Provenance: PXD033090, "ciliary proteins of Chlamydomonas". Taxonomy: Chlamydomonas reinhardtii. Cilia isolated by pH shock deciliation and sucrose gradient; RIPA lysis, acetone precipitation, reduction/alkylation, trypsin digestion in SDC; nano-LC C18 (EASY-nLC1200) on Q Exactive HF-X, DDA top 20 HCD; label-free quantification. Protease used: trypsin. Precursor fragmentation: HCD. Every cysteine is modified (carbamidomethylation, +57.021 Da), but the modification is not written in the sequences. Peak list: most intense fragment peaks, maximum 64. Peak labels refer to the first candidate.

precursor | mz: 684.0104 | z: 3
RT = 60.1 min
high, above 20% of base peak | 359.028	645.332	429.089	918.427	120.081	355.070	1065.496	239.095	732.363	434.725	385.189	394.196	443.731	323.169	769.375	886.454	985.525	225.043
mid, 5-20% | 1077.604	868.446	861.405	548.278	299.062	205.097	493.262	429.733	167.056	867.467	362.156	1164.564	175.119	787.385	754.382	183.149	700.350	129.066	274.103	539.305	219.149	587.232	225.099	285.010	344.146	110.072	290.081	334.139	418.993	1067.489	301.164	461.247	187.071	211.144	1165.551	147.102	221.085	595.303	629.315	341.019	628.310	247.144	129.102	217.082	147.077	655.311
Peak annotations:
- H immonium, 110.072
- F immonium, 120.081
- y1, 175.119
- int(PI-28), 183.149
- int(GE), 187.071
- int(FG), 205.097
- int(PI), 211.144
- int(ES), 217.082
- int(VF-28), 219.149
- b2, 225.099
- int(VF), 247.144
- int(GES), 274.103
- y6^2+, 323.169
- int(FGE), 334.139
- b3-18, 344.146
- b3, 362.156
- b8-18^2+, 385.189
- b8^2+, 394.196
- b9-18^2+, 434.725
- b9^2+, 443.731
- y4, 461.247
- b10^2+, 493.262
- y5, 548.278
- b12^2+, 595.303
- y6-17, 628.310
- b6, 629.315
- y6, 645.332
- b7, 700.350
- y7, 732.363
- b8-18, 769.375
- b8, 787.385
- y8, 861.405
- b9-18, 868.446
- b9, 886.454
- y9, 918.427
- b10, 985.525
- y10, 1065.496
- y11, 1164.564
Peptide call: SHHGPIASVVFGESPSGQTR
Posterior probability: 0.99
Modifications: none; Molecular formula: C88H136N28O29; Mass error: +3.2 ppm; Matched intensity: 62%; Backbone bonds with an ion: 14 of 19; Precursor neutral mass: 2049.009 Da; Order not shown by the fragments: S1-H2, G4-I6, G17-T19